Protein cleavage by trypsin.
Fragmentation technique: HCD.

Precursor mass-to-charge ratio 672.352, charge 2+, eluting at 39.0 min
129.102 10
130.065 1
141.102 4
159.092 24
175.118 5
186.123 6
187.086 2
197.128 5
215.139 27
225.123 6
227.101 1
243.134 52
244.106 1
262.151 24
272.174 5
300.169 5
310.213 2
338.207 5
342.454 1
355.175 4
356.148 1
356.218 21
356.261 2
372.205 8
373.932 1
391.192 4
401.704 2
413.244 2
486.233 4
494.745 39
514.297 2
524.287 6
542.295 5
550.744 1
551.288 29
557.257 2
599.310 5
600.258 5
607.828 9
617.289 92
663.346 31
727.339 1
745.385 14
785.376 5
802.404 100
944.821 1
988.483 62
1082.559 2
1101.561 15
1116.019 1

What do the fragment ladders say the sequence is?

A precursor at m/z 672.352 with charge 2+ means a neutral mass of 1342.689 Da.

y ladder as read from the C-terminus, with water plus a proton (19.018) as the base:
y1 175.118: +156.100 = R
y2 262.151: +87.033 = S
y3 391.192: +129.041 = E
y5 617.289: +226.097 = perhaps E + P (order unknown)
y6 745.385: +128.096 = K
y7 802.404: +57.019 = G
y8 988.483: +186.079 = W
y9 1101.561: +113.078 = L/I
From the final y ion to the whole peptide (MH+): 242.14 = perhaps E + L/I, or K + N (order unknown)

b ions read from the N-terminal end; the starting point is a proton (1.007):
b2 243.134: +242.127 = perhaps E + L/I, or K + N (order unknown)
b3 356.218: +113.084 = L/I
b4 542.295: +186.077 = W
b5 599.310: +57.015 = G
b? 1082.559: +483.249 = a stretch of undetermined residues
From the last b ion up to MH+ less water: 243.13 = perhaps D + K, or R + S (order unknown)

The steps fix [gap 242.127]LWGK[gap 226.097]ESR, where a mass stands for residues that they leave open. Mass does not tell L from I, so L stands for either.

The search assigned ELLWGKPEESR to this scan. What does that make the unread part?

EL weighs 242.127, for the gap of 242.127.
PE weighs 226.095, for the gap of 226.097.
The peptide's calculated mass is 1342.688 Da.

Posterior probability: 99%
Assigned peaks:
- 175.118: y(1)
- 262.151: y(2)
- 391.192: y(3)
- 617.289: y(5)
- 745.385: y(6)
- 802.404: y(7)
- 401.704: y(7)(2+)
- 988.483: y(8)
- 494.745: y(8)(2+)
- 1101.561: y(9)
- 551.288: y(9)(2+)
- 607.828: y(10)(2+)
- 243.134: b(2)
- 356.218: b(3)
- 542.295: b(4)
- 599.310: b(5)
- 1082.559: b(9)
- 600.258: y(5)-17
- 785.376: y(7)-17
- 486.233: y(8)-17(2+)
- 225.123: b(2)-18
- 338.207: b(3)-18
- 524.287: b(4)-18
- 215.139: a(2)
- 663.346: precursor-18(2+)
- 186.123: internal GK
- 227.101: internal PE
- 244.106: internal WG
- 272.174: internal LW-28
- 300.169: internal LW
- 356.148: internal PEE
- 372.205: internal WGK
- 159.092: immonium W